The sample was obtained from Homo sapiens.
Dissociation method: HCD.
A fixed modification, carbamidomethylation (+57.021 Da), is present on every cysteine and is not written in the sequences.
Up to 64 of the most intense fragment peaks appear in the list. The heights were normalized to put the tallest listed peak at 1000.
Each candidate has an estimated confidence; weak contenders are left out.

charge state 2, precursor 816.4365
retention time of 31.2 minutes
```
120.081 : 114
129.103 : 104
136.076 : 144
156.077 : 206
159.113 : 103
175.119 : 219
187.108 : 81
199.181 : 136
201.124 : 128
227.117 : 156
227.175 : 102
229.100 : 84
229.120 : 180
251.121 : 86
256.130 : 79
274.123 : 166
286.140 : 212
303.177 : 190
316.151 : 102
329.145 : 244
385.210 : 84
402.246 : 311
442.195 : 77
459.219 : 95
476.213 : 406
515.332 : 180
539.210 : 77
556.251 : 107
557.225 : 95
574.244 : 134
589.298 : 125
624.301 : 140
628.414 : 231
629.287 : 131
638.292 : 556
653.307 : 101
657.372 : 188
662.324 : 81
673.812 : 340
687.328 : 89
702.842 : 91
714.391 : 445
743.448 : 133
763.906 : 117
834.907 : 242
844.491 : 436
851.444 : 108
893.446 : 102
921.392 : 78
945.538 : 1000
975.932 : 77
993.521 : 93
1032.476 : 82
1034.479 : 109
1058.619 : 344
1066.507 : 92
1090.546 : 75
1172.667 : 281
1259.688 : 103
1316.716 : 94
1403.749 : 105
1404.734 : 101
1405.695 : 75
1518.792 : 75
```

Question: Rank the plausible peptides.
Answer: IDSGSNLTTDLIVQR
Posterior probability: 0.99
Runners-up: none in contention

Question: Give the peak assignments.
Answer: y8 = 945.538, y7 = 844.491, y9 = 1058.619, y3 = 402.246, y10 = 1172.667, y5 = 628.414, y1 = 175.119, y2 = 303.177, b2 = 229.120, y4 = 515.332, internal-LI-CO = 199.181, b6 = 574.244, y6 = 743.448, a2 = 201.124, y13 = 1403.749, y11 = 1259.688, internal-LI = 227.175, b3 = 316.151, b6-NH3 = 557.225, y12 = 1316.716, b7 = 687.328, b5-H2O = 442.195, y14 = 1518.792

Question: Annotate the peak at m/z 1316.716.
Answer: m/z 1316.716 is identified as y12, representing the last 12 residues (GSNLTTDLIVQR), charge 1+.